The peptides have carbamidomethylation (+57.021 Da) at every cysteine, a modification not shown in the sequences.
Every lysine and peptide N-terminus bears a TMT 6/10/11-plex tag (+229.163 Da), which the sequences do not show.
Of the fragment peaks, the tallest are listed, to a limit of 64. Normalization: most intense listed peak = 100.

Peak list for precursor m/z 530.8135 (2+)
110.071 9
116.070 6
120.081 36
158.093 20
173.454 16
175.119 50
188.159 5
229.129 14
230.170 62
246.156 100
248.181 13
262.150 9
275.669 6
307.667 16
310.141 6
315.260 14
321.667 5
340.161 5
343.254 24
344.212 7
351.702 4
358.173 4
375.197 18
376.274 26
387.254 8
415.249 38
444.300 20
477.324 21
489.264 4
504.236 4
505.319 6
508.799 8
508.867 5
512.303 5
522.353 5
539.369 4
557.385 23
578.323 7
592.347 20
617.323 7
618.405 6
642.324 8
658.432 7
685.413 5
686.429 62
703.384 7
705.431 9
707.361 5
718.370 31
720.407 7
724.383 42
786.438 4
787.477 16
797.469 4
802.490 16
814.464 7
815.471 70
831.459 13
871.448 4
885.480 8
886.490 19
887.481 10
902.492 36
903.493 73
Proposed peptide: LTIEEAR
Estimated confidence: 0.65
Also possible: LTLEEAR (prob. 0.35)
The I/L forms fit the peaks equally well.
Precursor neutral mass: 1059.612 Da
Marked peaks under the best match:
- y1-NH3, 158.093
- y1, 175.119
- y2-NH3, 229.129
- tag ion, 230.170
- y2, 246.156
- a1, 315.260
- b1, 343.254
- y3-NH3, 358.173
- y3, 375.197
- b2, 444.300
- y4, 504.236
- b3-H2O, 539.369
- b3, 557.385
- y5, 617.323
- a4, 658.432
- b4, 686.429
- y6, 718.370
- a5, 787.477
- b5-H2O, 797.469
- b5, 815.471

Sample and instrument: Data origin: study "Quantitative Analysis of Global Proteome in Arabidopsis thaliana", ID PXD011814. The sample comes from Arabidopsis thaliana. Conditions of this sample: material: seedling. Digested with trypsin. Setup: Q Exactive, HCD.